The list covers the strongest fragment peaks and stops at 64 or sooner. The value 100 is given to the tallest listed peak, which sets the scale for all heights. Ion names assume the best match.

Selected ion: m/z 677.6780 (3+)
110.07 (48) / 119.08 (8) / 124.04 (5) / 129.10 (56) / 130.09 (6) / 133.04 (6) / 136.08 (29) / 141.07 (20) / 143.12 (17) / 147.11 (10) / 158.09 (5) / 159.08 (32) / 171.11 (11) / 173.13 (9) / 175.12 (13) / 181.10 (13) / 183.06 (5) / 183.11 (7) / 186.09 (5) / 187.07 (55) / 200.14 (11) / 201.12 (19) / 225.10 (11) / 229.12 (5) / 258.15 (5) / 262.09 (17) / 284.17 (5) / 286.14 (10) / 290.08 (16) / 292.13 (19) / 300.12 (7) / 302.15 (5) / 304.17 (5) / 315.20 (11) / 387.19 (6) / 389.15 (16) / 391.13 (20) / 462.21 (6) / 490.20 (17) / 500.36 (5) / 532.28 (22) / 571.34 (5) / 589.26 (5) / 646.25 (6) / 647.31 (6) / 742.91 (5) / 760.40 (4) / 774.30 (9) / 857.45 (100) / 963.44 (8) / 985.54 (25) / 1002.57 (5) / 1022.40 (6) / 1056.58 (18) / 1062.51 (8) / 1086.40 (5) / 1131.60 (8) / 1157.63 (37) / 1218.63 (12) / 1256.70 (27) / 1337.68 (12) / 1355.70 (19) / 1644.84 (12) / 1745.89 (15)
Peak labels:
175.12: y1
532.28: y4
647.31: y5
760.40: y6
857.45: y7
985.54: y8
1056.58: y9
1157.63: y10
1256.70: y11
742.91: y13++
1644.84: y14
1745.89: y15
187.07: b2
286.14: b3
387.19: b4
158.09: y1-NH3
159.08: a2
258.15: a3
173.13: int. VT-CO
183.11: int. VT-H2O
200.14: int. AK
201.12: int. VT
229.12: int. EV
262.09: int. TC[Carbamidomethyl]
290.08: int. C[Carbamidomethyl]E
389.15: int. C[Carbamidomethyl]EV
391.13: int. TC[Carbamidomethyl]E
490.20: int. EVTC[Carbamidomethyl]
133.04: immonium C(cam)
What it could be:
  GEVTC[Carbamidomethyl]EVVTAKPLDQTQR [99%]
Elemental formula: C84H143N25O31S
Precursor mass error: +0.9 ppm
Share of listed intensity explained: 57%
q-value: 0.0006
Protein match: Oligomycin sensitivity conferral protein (LOC118276208, A0A2H1VHR2)
Protein positions: 133-150
Measured neutral mass: 2030.012 Da

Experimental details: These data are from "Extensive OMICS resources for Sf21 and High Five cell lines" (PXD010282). Organisms in this study: Spodoptera frugiperda and Trichoplusia ni. Sample conditions: strain: Sf21; material: cells; extract: tryptic peptides, high pH reversed-phase prefractionated; method: MaxQuant Andromeda peak list, HCD FTMS. Protein cleavage by trypsin. Fragment peaks have been charge-reduced to 1+ wherever their charge could be determined.